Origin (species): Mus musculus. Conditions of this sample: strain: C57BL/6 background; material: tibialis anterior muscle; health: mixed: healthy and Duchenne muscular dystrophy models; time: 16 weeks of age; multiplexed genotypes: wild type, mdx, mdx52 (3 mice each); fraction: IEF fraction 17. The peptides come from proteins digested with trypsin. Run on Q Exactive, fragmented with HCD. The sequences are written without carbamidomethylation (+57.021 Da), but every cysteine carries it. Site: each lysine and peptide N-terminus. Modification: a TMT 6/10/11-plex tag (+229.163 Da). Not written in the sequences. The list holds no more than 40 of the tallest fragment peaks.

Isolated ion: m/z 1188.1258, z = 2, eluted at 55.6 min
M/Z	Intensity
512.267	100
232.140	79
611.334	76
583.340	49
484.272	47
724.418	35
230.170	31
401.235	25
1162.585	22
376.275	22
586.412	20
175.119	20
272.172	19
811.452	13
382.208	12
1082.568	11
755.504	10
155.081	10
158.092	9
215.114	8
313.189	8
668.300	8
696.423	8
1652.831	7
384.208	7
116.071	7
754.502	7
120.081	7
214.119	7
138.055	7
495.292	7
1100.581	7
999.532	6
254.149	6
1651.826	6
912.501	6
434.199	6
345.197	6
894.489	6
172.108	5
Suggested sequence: D(-18.01)GQVISTSTLPGVQISFSDGR
Confidence: 0.60
Observed mass: 2374.237 Da
Ion assignments:
m/z 120.08: imm F
m/z 155.08: int(PG)
m/z 158.09: y1-NH3
m/z 175.12: y1
m/z 215.11: y2-NH3
m/z 230.17: cleaved tag
m/z 232.14: y2
m/z 254.15: int(PGV)
m/z 382.21: int(PGVQ)
m/z 384.21: b2
m/z 434.20: y4
m/z 484.27: a3
m/z 495.29: int(PGVQI)
m/z 512.27: b3
m/z 583.34: a4
m/z 611.33: b4
m/z 668.30: y6
m/z 696.42: a5
m/z 724.42: b5
m/z 811.45: b6
m/z 894.49: b7-H2O
m/z 912.50: b7
m/z 999.53: b8
m/z 1082.57: b9-H2O
m/z 1100.58: b9
m/z 1162.59: y11
m/z 1651.83: y16
m/z 1652.83: y16 isotope